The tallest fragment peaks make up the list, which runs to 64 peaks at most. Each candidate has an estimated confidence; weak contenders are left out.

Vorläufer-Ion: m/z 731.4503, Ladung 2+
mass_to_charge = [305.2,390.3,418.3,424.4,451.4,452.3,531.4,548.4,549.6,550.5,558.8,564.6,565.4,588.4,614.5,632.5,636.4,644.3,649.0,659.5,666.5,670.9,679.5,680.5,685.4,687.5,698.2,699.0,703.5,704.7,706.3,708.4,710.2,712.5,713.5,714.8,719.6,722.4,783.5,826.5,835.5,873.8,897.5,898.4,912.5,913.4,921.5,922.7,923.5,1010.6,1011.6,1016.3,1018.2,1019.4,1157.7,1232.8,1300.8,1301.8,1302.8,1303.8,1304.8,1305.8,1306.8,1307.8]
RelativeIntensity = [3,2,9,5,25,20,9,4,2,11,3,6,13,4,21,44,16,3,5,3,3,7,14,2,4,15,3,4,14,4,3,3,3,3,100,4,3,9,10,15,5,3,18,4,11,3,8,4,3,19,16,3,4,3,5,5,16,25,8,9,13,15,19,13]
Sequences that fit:
  (tmtpro)-FLAFEVK(tmtpro) [secure]
Modified residues: a TMTpro tag on the N-terminus and a TMTpro tag on K7
Precursor mass error: -1.9 ppm
Bond coverage: 6 of 6
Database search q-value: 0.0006
From protein: RWD domain-containing protein 3 (RWDD3, Q9Y3V2)
Location: 231-237
Measured neutral mass: 1460.886 Da
Peak identities:
424.4 → a1
451.4 → y1
452.3 → b1
548.4 → b2-NH3
550.5 → y2
565.4 → b2
636.4 → b3
679.5 → y3
680.5 → y3 M+1
722.4 → parent-H2O^2+
783.5 → b4
826.5 → y4
897.5 → y5
898.4 → y5 M+1
912.5 → b5
913.4 → b5 M+1
1010.6 → y6

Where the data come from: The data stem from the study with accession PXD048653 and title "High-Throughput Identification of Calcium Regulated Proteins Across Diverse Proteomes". The biological source of the sample is Homo sapiens. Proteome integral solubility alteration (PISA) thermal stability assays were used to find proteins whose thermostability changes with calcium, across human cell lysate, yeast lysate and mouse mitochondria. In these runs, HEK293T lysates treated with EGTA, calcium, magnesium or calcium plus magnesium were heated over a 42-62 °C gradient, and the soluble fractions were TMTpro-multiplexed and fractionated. Sample conditions: strain: HEK293T; material: cell lysate, soluble fraction after heating; treatment: thermal gradient 42-62 °C (PISA); fraction: 3. For digestion, trypsin was used. Run on Orbitrap Eclipse, fragmented with CID. The fragment scans are low resolution (about ±0.5 m/z).